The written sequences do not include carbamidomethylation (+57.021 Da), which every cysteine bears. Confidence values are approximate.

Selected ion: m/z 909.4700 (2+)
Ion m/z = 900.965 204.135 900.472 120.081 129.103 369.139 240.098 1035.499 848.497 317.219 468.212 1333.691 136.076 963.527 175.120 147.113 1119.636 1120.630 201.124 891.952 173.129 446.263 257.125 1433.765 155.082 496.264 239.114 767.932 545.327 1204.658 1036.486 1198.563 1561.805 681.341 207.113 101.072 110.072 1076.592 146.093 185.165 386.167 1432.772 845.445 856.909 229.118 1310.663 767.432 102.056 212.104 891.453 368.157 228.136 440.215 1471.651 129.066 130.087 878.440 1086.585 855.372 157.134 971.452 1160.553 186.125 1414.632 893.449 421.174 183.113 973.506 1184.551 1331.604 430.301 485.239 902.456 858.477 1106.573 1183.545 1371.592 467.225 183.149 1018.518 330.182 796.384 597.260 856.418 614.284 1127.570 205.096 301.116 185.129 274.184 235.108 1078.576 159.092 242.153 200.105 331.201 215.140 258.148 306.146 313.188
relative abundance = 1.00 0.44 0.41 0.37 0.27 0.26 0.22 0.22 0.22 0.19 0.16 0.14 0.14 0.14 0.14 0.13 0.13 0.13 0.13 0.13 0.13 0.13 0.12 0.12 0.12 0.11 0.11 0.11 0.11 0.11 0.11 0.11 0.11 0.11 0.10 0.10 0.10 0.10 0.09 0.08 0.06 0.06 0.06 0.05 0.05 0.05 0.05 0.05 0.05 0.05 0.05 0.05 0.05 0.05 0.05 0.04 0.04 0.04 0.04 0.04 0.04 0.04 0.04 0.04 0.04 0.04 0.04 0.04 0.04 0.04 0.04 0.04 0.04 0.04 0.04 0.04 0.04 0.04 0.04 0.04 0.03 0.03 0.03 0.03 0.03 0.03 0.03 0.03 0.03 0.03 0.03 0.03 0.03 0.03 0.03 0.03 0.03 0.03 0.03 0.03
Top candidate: QQEVEQLDFRDLLGK
Conf.: 99%
Theoretical neutral mass: 1816.9319 Da | Bond coverage: 13 of 14 | Source protein: Myosin light chain kinase, smooth muscle (MYLK, Q15746) | Position in protein: 889-903 | Measured neutral mass: 1816.925 Da | Residues the ladder does not order: F9-R10
Fragment matches: a1 = 101.072; imm E = 102.056; imm F = 120.081; y1-H2O = 129.103; y1-NH3 = 130.087; y1 = 147.113; y2-H2O = 186.125; internal EV-CO = 201.124; y2 = 204.135; internal EV = 229.118; b2-H2O = 239.114; b2-NH3 = 240.098; b2 = 257.125; y3 = 317.219; b3-H2O = 368.157; b3-NH3 = 369.139; b3 = 386.167; y4 = 430.301; b4-H2O = 467.225; b4-NH3 = 468.212; b4 = 485.239; y5 = 545.327; b5-NH3 = 597.260; b5 = 614.284; y14 2+ = 845.445; y7 = 848.497; precursor-H2O 2+ = 900.472; precursor-NH3 2+ = 900.965; y8 = 963.527; y9 = 1076.592; y10 = 1204.658; y11 = 1333.691; b11-NH3 = 1371.592; y12 = 1432.772; y13 = 1561.805

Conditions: The sample originates from Homo sapiens. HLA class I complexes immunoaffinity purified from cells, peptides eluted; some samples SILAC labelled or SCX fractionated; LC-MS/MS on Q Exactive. Sample conditions: material: cells; extract: HLA class I bound peptides (immunoprecipitation); fraction: SCX fraction 2. Which fragmentation method? HCD.